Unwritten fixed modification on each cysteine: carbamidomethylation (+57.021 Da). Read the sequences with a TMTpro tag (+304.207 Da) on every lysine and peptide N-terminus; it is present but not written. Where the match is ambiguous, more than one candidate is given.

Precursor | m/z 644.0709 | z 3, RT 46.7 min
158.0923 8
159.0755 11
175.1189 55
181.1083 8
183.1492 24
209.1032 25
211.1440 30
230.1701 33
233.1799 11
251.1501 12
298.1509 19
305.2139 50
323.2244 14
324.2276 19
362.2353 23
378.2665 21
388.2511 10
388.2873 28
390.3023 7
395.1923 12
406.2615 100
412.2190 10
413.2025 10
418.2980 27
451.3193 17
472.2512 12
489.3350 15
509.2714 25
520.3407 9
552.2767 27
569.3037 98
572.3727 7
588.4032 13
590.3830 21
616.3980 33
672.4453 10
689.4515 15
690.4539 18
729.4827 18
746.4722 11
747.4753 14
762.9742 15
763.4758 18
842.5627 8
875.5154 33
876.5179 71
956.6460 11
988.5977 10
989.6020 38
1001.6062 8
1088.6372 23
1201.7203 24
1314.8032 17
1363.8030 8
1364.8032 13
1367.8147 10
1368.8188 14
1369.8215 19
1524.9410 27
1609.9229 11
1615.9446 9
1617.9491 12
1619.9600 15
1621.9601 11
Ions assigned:
  175.1189 y1
  472.2512 y4
  569.3037 y5
  1001.6062 y6
  1088.6372 y7
  1201.7203 y8
  1314.8032 y9
  1524.9410 y11
  762.9742 y11++
  406.2615 b1
  616.3980 b3
  729.4827 b4
  842.5627 b5
  158.0923 y1-NH3
  552.2767 y5-NH3
  672.4453 b7-H2O++
  378.2665 a1
  588.4032 a3
  324.2276 internal-PII
  395.1923 internal-PPAE
  956.6460 internal-PIILSK
  305.2139 cleaved tag
  763.4758 y11++ M+1
Plausible peptides: {"TPIILSKPPAER": "99%"}
Mods: only the fixed ones | Formula: C76[13C]14H154N18[15N]4O23 | Theoretical neutral mass: 1929.1908 Da | Cleavages seen: 8 of 11 | Protein match: Nonsense-mediated mRNA decay factor SMG9 (Smg9, Q5PQS6) | Location: 64-75 | Protein's organism: Rattus norvegicus | Measured neutral mass: 1929.191 Da | Residues the ladder does not order: P2-I3, P9-E11

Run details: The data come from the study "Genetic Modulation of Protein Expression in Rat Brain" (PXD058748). This one is from Rattus norvegicus. Sample details: material: whole brain. Peptides were generated by digestion with trypsin. MS instrument: Orbitrap Fusion | fragmentation: HCD.